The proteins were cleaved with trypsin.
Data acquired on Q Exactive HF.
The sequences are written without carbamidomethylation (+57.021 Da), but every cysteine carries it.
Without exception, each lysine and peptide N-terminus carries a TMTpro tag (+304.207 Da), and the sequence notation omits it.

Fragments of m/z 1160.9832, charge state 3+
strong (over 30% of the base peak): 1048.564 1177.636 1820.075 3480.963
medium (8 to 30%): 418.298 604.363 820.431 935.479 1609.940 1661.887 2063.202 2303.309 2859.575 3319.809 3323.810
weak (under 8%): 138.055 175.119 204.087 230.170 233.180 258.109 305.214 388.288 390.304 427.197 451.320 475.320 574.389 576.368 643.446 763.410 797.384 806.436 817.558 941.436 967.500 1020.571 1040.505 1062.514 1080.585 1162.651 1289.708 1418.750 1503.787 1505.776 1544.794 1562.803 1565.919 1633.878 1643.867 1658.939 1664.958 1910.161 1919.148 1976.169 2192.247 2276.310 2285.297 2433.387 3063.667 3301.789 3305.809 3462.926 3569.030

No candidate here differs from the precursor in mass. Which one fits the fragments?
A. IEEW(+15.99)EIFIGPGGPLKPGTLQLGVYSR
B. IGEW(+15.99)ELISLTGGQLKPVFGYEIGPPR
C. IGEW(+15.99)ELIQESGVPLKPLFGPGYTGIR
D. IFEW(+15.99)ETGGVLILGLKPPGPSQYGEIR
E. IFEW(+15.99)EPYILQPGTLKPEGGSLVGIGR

IGEW(+15.99)ELIQESGVPLKPLFGPGYTGIR, candidate C.

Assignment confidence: 90%
Ion assignments: y1 at 175.119 | int QE at 258.109 | whole tag at 305.214 | a1 at 390.304 | b1 at 418.298 | b2 at 475.320 | a3 at 576.368 | b3 at 604.363 | int PLK at 643.446 | y7 at 763.410 | b4 at 806.436 | y8 at 820.431 | b5 at 935.479 | y9 at 967.500 | a6 at 1020.571 | b6 at 1048.564 | y10 at 1080.585 | y11 at 1177.636 | b8 at 1289.708 | b9 at 1418.750 | b10 at 1505.776 | b11-H2O at 1544.794 | b11 at 1562.803 | y12 at 1609.940 | b12-H2O at 1643.867 | y14 at 1820.075 | y15 at 1919.148 | y16 at 1976.169 | y17 at 2063.202 | y18 at 2192.247 | y20 at 2433.387 | y23-H2O at 2859.575 | y25 at 3063.667